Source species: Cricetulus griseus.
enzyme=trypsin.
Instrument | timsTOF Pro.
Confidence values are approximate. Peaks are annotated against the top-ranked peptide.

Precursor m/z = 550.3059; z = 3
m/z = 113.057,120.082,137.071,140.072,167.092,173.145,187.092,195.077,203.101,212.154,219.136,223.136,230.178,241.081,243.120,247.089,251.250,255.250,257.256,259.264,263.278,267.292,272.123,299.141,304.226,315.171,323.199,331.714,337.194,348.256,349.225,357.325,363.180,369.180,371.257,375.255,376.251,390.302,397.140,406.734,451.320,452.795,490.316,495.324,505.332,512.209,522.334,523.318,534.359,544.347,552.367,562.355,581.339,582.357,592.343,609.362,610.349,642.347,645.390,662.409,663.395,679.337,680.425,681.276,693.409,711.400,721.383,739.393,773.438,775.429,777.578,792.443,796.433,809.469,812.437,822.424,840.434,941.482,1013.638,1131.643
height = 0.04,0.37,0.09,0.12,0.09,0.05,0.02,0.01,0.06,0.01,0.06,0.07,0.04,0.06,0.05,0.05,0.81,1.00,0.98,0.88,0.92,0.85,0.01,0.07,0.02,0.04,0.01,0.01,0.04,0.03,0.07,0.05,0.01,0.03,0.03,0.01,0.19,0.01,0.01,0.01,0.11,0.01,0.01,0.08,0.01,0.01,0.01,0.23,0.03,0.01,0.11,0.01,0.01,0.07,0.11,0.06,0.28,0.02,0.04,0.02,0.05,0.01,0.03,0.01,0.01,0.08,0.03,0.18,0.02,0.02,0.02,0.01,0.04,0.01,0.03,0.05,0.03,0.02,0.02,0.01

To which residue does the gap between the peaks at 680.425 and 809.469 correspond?
Gap: 129.044 | Match: glutamate (E) | Residue mass: 129.043

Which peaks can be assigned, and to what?
451.320 -> y1 +K[+304.2071], 552.367 -> y2 +T, 680.425 -> y3 +Q, 809.469 -> y4 +E, 376.251 -> b1 +[+304.2071]-A, 523.318 -> b2 +F, 610.349 -> b3 +S, 739.393 -> b4 +E, 840.434 -> b5 +T, 534.359 -> y2-H2O, 662.409 -> y3-H2O, 663.395 -> y3-NH3, 331.714 -> y3-H2O²⁺, 792.443 -> y4-NH3, 592.343 -> b3-H2O, 721.383 -> b4-H2O, 822.424 -> b5-H2O, 348.256 -> a1, 495.324 -> a2, 582.357 -> a3, 711.400 -> a4, 120.082 -> immonium F

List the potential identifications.
[+304.2071]-AFSETEQTK[+304.2071] 99%

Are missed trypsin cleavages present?
None.

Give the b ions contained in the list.
b1, b2, b3, b4 and b5.

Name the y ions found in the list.
y1, y2, y3 and y4.

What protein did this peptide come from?
eIF5-mimic protein 1 (Bzw2, A0A3L7HHZ8), residues 142 to 150 (shared; other genes: 1).